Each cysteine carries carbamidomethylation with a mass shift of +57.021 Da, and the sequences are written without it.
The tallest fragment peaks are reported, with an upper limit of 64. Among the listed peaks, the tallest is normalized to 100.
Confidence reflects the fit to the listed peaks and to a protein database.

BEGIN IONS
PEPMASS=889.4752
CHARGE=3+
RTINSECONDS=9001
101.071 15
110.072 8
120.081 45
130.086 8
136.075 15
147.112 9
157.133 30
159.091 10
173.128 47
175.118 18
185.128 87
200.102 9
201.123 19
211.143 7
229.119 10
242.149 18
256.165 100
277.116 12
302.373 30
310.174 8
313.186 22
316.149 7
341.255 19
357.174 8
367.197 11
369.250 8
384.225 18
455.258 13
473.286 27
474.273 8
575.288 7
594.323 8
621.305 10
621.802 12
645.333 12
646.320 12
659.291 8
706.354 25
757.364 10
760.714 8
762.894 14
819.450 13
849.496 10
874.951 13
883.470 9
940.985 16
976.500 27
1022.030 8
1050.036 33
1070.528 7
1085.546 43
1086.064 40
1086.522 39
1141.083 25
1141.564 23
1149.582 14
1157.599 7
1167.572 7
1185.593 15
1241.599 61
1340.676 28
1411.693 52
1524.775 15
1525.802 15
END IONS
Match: IAALQAFADQLIAVD[-18.0106]HYAKGDIANR (0.80); IAALQAFADQLIAVDHYAKGD[-18.0106]IANR (0.05); other (0.15)
These differ only in where the modification sits.
Interpreted peaks (top candidate): 101.071: imm. Q, 110.072: imm. H, 120.081: imm. F, 136.075: imm. Y, 157.133: a(2), 175.118: y(1), 185.128: b(2), 200.102: int. QA, 201.123: int. DI-CO, 229.119: int. DI, 242.149: int. LQ, 256.165: b(3), 313.186: int. ALQ, 341.255: a(4), 357.174: int. DQL, 369.250: b(4), 384.225: int. AALQ, 473.286: y(4), 621.305: y(11)^2, 621.802: y(11)^2 M+1, 645.333: y(6), 706.354: y(13)^2, 762.894: y(14)^2, 819.450: y(15)^2, 874.951: y(16)-NH3^2, 883.470: y(16)^2, 940.985: y(17)^2, 976.500: y(18)^2, 1050.036: y(19)^2, 1085.546: y(20)^2, 1086.064: y(20)^2 M+1, 1141.083: y(21)-NH3^2, 1149.582: y(21)^2, 1241.599: y(11), 1340.676: y(12), 1411.693: y(13), 1524.775: y(14), 1525.802: y(14) M+1

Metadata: Species listed for the study: Mus musculus and Rattus norvegicus. The sample: material: brain membrane fraction; treatment: none (input membranes); method: Q Exactive HF-X, HCD top25. The sample was digested using trypsin. The fragmentation method was HCD.